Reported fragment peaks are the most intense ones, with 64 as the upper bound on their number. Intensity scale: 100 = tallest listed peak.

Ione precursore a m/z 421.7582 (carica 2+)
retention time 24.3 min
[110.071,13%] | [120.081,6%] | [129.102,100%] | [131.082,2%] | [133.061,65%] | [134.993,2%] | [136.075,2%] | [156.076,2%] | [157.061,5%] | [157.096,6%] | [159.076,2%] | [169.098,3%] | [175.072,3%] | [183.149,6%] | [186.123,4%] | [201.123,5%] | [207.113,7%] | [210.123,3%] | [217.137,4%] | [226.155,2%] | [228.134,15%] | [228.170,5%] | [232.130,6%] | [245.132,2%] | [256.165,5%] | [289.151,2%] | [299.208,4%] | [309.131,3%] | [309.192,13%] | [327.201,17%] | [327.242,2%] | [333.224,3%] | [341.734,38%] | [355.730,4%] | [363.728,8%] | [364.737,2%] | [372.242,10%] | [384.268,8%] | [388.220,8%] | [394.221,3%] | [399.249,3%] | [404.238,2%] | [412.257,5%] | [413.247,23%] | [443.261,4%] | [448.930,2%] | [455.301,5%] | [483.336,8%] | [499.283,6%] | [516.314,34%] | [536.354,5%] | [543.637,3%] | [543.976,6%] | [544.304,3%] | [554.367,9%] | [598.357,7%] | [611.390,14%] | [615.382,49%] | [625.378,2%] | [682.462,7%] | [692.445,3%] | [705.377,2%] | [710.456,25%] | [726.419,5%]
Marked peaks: 133.06 = y1 +N; 232.13 = y2 +V; 289.15 = y3 +G; 388.22 = y4 +V; 516.31 = y5 +K; 615.38 = y6 +V; 372.24 = y7^2 +K; 228.13 = b2 +(ac)-GK; 327.20 = b3 +V; 455.30 = b4 +K; 554.37 = b5 +V; 611.39 = b6 +G; 710.46 = b7 +V; 355.73 = b7^2; 499.28 = y5-NH3; 598.36 = y6-NH3; 363.73 = y7-NH3^2; 210.12 = b2-H2O; 309.19 = b3-H2O; 536.35 = b5-H2O; 692.45 = b7-H2O; 299.21 = a3; 682.46 = a7; 413.25 = precursor-NH3^2; 129.10 = int. VG-CO; 157.10 = int. VG; 228.17 = int. KV; 256.17 = int. VGV
First choice: (ac)-GKVKVGVN
Certainty: 0.99
PTMs: acetylation on the N-terminus; Mass error: -0.4 ppm; Share of listed intensity explained: 72%; Backbone bonds with an ion: 7 of 7; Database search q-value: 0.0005; Neutral mass: 841.502 Da

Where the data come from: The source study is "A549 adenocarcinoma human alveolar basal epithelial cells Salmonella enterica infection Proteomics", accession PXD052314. The study's record names Escherichia coli and Homo sapiens. Recorded for this sample: strain: A549; material: cells. The experiment did not involve protease digestion of the sample. How were the spectra acquired? On Orbitrap Exploris 480, using HCD.